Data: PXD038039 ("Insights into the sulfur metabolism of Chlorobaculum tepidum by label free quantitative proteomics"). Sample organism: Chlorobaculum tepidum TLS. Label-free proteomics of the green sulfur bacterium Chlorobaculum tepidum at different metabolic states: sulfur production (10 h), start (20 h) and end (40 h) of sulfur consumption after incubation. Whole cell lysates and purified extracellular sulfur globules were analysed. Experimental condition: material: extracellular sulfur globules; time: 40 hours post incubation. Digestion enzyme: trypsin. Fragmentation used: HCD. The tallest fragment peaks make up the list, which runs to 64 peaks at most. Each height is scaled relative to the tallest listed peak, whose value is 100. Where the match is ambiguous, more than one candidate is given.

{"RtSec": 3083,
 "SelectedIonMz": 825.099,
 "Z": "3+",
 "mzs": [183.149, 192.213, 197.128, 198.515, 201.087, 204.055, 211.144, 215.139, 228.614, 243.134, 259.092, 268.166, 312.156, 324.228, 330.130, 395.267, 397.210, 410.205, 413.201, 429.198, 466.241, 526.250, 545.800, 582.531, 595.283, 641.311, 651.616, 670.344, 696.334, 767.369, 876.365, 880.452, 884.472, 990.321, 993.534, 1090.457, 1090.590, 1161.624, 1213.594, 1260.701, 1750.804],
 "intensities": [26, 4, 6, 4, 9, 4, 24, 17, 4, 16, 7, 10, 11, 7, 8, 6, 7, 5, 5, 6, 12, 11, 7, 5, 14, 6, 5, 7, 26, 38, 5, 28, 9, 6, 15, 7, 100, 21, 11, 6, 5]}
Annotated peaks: y4 at 466.241, y5 +E at 595.283, y6 +T at 696.334, y7 +A at 767.369, y8 +L at 880.452, y9 +L at 993.534, y10 +P at 1090.590, y10 2+ at 545.800, y11 +A at 1161.624, y12 +V at 1260.701, b2 +LE at 243.134, b9 at 884.472, b12 +AEE at 1213.594, b3-H2O at 312.156, b7-H2O at 670.344, a2 at 215.139, int PL-CO at 183.149, int PV at 197.128, int AE at 201.087, int PL at 211.144, int EE at 259.092, int PVA at 268.166, int PLL at 324.228, int AEE at 330.130, int APLL at 395.267, int PVAE at 397.210, int VAEE at 429.198, int PVAEE at 526.250
Putative peptide: LESLTGSPVAEEVAPLLATESFGR (prob. 0.90)
Modifications: none | Formula: C109H177N27O38 | Calculated mass: 2472.2748 Da | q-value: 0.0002 | Protein's organism: Chlorobaculum tepidum | Observed mass: 2472.275 Da | Order not fixed by the main ion series: L1-E2, S3-V9, A10-E12, S21-R24